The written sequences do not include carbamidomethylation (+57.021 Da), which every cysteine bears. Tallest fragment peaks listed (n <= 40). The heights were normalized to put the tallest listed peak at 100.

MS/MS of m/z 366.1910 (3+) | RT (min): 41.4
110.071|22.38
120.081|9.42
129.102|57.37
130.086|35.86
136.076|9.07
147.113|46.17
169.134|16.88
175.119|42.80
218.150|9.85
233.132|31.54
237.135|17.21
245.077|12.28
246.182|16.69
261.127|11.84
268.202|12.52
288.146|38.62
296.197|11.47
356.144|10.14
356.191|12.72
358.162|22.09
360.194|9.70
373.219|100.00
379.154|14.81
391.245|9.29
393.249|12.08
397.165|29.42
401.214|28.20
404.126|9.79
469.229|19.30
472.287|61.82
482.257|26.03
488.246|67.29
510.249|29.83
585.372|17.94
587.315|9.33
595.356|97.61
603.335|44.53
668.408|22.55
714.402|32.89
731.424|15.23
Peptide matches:
#1 HVCIVSPER (very strong, 99%)
Modifications: only the fixed ones
Calculated monoisotopic mass: 1095.5495 Da
Mass error: +1.5 ppm
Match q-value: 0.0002
Peptide ends: one end was not made by the enzyme
Residues the ladder does not order: H1-V2, P7-E8
Interpreted peaks: imm. H (110.071), y1+ (175.119), b2+ (237.135), b3-H2O+ (379.154), b3+ (397.165), y3+ (401.214), a4+ (482.257), y4+ (488.246), b4+ (510.249), y5+ (587.315)

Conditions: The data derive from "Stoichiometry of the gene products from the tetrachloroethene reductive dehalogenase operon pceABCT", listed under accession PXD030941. The protease used was trypsin. Spectrometer: Orbitrap Exploris 480.